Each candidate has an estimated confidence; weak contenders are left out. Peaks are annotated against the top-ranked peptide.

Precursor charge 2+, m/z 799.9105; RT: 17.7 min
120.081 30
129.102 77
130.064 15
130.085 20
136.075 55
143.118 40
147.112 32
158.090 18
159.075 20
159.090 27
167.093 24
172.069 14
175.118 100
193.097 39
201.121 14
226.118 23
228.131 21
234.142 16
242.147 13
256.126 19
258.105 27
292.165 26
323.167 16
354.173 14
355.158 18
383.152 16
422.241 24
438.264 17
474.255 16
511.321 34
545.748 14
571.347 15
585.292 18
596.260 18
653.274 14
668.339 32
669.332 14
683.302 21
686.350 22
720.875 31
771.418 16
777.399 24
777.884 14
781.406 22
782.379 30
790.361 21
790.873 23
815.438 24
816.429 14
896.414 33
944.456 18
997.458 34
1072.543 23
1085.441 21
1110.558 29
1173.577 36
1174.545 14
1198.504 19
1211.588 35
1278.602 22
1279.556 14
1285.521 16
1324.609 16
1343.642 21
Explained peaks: 158.090 is y1-NH3, 159.075 is b1, 175.118 is y1, 228.131 is a2, 256.126 is b2, 720.875 is y14++, 815.438 is y8, 1072.543 is y10, 1173.577 is y11
Best candidate: [+57.0215]-TPGLTQEANGVAIDR (0.35)

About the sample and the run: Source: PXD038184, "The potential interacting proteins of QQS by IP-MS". Species sampled: Arabidopsis thaliana. Sample details: material: anthers; time: flower stage 12-15; extract: immunoprecipitate. Proteins were proteolysed with trypsin. Instrument = LTQ; fragmentation = HCD.